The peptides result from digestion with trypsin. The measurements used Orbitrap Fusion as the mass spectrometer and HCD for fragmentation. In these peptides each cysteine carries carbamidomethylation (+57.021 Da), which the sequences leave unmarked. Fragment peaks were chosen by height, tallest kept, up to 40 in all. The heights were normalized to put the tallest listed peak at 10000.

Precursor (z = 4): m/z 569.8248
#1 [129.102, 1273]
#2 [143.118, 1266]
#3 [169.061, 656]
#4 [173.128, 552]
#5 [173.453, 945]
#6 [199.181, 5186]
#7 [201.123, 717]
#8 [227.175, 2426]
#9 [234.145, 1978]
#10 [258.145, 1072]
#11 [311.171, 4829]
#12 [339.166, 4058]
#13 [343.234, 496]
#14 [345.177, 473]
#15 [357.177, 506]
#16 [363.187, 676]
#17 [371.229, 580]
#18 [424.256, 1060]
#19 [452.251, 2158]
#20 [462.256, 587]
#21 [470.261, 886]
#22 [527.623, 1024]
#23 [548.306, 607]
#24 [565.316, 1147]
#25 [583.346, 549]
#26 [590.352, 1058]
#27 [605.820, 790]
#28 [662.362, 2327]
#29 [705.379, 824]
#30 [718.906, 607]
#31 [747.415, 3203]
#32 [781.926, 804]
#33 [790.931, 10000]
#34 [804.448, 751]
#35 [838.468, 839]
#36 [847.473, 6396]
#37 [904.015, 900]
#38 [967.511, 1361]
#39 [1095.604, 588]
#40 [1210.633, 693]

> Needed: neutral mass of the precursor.
The m/z less the proton mass (1.00728), all multiplied by 4, is 2275.270 Da.

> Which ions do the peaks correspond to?
129.102: y_1-H2O
169.061: b_2-H2O
173.128: internal-LS-CO
199.181: internal-LL-CO
201.123: internal-LS
227.175: internal-LL
234.145: y_2
258.145: internal-LSG
339.166: b_4-H2O
345.177: y_3-H2O
357.177: b_4
363.187: y_3
371.229: internal-ILSG
452.251: b_5-H2O
462.256: y_4
470.261: b_5
527.623: y_14+++
548.306: y_9++
565.316: y_15+++
583.346: b_6
590.352: y_5
605.820: y_10++
662.362: y_11++
705.379: y_6
718.906: y_12++
747.415: y_13++
781.926: y_14-H2O++
790.931: y_14++
804.448: y_7
838.468: y_15-H2O++
847.473: y_15++
904.015: y_16++
967.511: y_8
1095.604: y_9
1210.633: y_10

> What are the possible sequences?
EGGLLILSGILDKYVDKVESK
Confidence in the match: 0.99

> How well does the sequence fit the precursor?
Taking 569.8242 as the calculated m/z, the error equals +1.1 ppm.

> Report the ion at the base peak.
The ion at m/z 790.931 is y_14++, corresponding to the last 14 residues (SGILDKYVDKVESK), charge 2+.